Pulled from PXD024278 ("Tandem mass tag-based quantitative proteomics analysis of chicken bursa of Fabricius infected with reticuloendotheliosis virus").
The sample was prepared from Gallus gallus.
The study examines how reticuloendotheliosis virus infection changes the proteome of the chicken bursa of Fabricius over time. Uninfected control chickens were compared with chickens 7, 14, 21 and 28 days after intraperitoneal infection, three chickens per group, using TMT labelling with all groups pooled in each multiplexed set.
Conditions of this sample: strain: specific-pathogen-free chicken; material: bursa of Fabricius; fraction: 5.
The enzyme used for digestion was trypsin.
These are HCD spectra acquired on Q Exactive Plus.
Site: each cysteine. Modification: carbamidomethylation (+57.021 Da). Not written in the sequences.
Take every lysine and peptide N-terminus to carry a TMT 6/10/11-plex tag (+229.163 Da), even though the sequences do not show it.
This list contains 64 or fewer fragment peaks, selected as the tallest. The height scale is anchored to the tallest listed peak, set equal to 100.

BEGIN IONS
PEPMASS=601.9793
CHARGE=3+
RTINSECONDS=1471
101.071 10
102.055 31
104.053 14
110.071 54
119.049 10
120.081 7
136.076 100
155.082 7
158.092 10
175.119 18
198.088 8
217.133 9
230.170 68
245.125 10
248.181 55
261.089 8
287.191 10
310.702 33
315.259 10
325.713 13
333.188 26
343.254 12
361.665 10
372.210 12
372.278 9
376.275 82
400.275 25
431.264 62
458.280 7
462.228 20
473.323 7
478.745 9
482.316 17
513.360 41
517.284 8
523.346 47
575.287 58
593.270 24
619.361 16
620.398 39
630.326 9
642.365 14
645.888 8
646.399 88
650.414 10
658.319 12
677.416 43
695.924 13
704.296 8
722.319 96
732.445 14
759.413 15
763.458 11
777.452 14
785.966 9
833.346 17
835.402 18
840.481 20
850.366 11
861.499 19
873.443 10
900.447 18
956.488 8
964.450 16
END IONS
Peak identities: 376.275 (y_1); 523.346 (y_2); 620.398 (y_3); 310.702 (y_3++); 677.416 (y_4); 840.481 (y_5); 575.287 (b_3); 722.319 (b_4); 835.402 (b_5); 964.450 (b_6); 658.319 (b_4-CH4SO); 900.447 (b_6-CH4SO); 102.055 (imm E); 104.053 (imm M); 120.081 (imm F); 136.076 (imm Y); 230.170 (intact tag)
Putative peptide: TEDM[+15.9949]IEYGPFK
Assignment confidence: almost certain
Competing matches: none
Chemical formula: C76[13C]8H128N14[15N]2O25S
Calculated mass: 1802.9166 Da
Precursor error: -0.3 ppm
Cleavages seen: 8 of 10
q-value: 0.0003
Observed mass: 1802.916 Da
Probably co-isolated: SEAELNTVLNEK [z=3] - 517.284 (b_3); 619.361 (y_3); 732.445 (y_4); 759.413 (b_5)